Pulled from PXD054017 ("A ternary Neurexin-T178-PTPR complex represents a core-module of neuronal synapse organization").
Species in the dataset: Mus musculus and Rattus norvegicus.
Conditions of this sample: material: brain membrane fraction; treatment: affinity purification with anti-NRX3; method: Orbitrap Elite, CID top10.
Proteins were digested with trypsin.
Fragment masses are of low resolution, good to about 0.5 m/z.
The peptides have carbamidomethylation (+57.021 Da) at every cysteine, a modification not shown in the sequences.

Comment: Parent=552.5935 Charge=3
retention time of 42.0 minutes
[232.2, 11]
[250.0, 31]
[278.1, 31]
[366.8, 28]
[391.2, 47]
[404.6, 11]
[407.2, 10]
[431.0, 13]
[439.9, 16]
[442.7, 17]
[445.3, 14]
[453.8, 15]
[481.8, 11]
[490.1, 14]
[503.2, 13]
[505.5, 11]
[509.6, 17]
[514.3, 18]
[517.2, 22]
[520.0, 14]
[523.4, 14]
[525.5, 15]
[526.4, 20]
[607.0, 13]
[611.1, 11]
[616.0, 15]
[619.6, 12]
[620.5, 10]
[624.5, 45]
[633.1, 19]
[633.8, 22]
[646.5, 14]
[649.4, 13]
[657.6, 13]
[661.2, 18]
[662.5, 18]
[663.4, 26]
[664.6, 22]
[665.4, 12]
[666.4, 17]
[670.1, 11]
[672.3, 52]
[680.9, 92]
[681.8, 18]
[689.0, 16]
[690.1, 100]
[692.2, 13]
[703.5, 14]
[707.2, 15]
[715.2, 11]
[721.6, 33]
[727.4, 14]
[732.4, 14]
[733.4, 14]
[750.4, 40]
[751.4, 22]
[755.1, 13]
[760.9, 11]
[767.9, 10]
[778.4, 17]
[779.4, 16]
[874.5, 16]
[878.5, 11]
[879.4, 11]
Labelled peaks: nothing assigned
Proposed peptide: unidentified
Precursor neutral mass: 1654.759 Da